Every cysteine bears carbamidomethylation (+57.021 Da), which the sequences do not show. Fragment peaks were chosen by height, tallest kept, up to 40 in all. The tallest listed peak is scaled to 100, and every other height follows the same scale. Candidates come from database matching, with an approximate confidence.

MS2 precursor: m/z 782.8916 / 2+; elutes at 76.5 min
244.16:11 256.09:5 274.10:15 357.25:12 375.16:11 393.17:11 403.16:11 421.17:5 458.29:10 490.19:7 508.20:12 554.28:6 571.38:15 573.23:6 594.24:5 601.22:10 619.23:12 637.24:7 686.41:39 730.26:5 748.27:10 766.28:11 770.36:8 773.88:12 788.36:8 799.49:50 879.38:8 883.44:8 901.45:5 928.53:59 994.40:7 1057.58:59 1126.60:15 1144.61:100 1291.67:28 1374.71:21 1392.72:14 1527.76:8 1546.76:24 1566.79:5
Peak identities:
ion	m/z
y2	244.16
y3	357.25
y4	458.29
y5	571.38
y6	686.41
y7	799.49
y8	928.53
y9	1057.58
y10	1144.61
y11	1291.67
y12	1392.72
b3	274.10
b4	421.17
b5	508.20
b6	637.24
b7	766.28
b8	879.38
b9	994.40
y10-18	1126.60
y12-18	1374.71
b3-18	256.09
b4-18	403.16
b5-18	490.19
b6-18	619.23
b7-18	748.27
a4	393.17
parent-18^2	773.88
Likeliest peptide: GDTFSEELDLTLPK - firm, 99%
Mods: none
Theoretical neutral mass: 1563.7668 Da
Bond coverage: 11 of 13

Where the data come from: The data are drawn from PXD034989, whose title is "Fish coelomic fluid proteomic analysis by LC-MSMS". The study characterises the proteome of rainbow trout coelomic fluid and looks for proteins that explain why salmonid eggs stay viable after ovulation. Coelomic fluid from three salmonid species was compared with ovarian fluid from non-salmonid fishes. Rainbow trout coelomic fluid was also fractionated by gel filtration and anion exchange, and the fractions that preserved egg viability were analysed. Enzyme: trypsin. Acquisition instrument: timsTOF Pro.